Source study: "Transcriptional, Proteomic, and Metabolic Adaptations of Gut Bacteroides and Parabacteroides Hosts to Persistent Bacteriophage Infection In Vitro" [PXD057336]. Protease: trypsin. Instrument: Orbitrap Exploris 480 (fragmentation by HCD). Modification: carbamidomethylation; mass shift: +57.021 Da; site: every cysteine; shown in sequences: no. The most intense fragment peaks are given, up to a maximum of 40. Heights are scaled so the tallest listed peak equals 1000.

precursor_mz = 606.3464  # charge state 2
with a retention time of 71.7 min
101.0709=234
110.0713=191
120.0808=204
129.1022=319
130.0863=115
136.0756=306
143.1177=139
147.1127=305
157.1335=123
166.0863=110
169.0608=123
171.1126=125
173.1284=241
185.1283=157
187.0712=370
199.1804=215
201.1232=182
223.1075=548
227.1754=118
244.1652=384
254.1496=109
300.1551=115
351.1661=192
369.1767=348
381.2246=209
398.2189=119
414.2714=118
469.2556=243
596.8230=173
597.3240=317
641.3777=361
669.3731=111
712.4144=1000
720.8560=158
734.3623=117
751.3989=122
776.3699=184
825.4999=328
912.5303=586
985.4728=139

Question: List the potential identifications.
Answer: EGLSIAFLHPK
Certainty: 99%

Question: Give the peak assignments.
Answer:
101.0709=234 none
110.0713=191 imm H
120.0808=204 imm F
129.1022=319 y1-H2O
130.0863=115 y1-NH3
136.0756=306 none
143.1177=139 int. GL-CO
147.1127=305 y1
157.1335=123 int. IA-CO
166.0863=110 none
169.0608=123 b2-H2O
171.1126=125 int. GL
173.1284=241 int. LS-CO
185.1283=157 int. IA
187.0712=370 b2
199.1804=215 none
201.1232=182 int. LS
223.1075=548 none
227.1754=118 none
244.1652=384 y2
254.1496=109 none
300.1551=115 b3
351.1661=192 none
369.1767=348 b4-H2O
381.2246=209 y3
398.2189=119 int. FLH
414.2714=118 none
469.2556=243 int. AFLH
596.8230=173 none
597.3240=317 none
641.3777=361 y5
669.3731=111 none
712.4144=1000 y6
720.8560=158 none
734.3623=117 none
751.3989=122 none
776.3699=184 none
825.4999=328 y7
912.5303=586 y8
985.4728=139 none

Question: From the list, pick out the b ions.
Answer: b2 and b3.